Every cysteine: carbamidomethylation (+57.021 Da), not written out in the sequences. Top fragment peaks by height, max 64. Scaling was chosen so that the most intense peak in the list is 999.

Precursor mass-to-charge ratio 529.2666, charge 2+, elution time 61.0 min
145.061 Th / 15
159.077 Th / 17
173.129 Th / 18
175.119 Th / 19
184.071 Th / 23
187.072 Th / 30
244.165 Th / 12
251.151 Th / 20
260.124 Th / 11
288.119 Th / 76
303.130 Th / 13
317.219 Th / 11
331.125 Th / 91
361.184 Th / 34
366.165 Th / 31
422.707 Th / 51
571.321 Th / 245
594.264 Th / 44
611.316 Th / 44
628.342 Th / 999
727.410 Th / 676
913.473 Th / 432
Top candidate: [Carbamyl]-TGEVGPLGER - 0.85
Mods: carbamylation on the N-terminus
Formula: C43H72N14O17
Monoisotopic mass: 1056.5200 Da
Precursor mass error: -1.3 ppm
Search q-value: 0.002
Species: Homo sapiens
Stretches of unproven order: G2-E3, P6-L7, G8-E9
Labelled peaks: 145.061 -> b1, 159.077 -> internal GE-CO, 175.119 -> y1, 184.071 -> b2-H2O, 187.072 -> internal GE, 303.130 -> a3, 331.125 -> b3, 361.184 -> y3, 571.321 -> y5, 611.316 -> y6-NH3, 628.342 -> y6, 727.410 -> y7, 913.473 -> y9

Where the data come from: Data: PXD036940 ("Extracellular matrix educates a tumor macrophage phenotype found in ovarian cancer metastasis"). The sample was taken from Homo sapiens. The sample: clinical group: ovarian cancer metastasis; extract: ECM enrichment, urea solubilization, trypsin digest. Proteins were cut into peptides with trypsin. The instrument used was Q Exactive.